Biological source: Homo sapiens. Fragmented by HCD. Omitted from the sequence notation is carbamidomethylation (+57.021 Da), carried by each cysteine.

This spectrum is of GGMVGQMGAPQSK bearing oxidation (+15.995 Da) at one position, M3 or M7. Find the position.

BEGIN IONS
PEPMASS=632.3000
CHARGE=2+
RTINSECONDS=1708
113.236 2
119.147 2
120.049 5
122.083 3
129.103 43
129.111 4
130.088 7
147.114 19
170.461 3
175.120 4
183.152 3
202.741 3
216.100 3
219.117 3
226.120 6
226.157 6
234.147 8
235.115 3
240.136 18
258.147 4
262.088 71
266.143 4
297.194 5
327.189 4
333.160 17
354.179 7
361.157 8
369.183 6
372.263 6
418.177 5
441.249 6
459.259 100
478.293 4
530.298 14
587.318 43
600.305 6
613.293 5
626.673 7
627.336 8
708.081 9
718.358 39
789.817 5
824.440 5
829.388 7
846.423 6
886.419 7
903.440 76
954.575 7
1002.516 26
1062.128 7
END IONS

Evidence: b3 at 262.088, y7 at 718.358 and y9 at 903.440. Fits M3. Does not fit M7. It is on M3, making the peptide GGM[+15.9949]VGQMGAPQSK.

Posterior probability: 99%
Fragment ions: y1 (147.11); y2 (234.15); y4 (459.26); y5 (530.30); y6 (587.32); y7 (718.36); y8 (846.42); y9 (903.44); y10 (1002.52); b3 (262.09); b4 (361.16); b5 (418.18); y1-H2O (129.10); y1-NH3 (130.09); y4-H2O (441.25); y8-NH3 (829.39); y9-NH3 (886.42); b5-CH4SO (354.18); a4 (333.16); int(QS) (216.10); int(PQ) (226.12)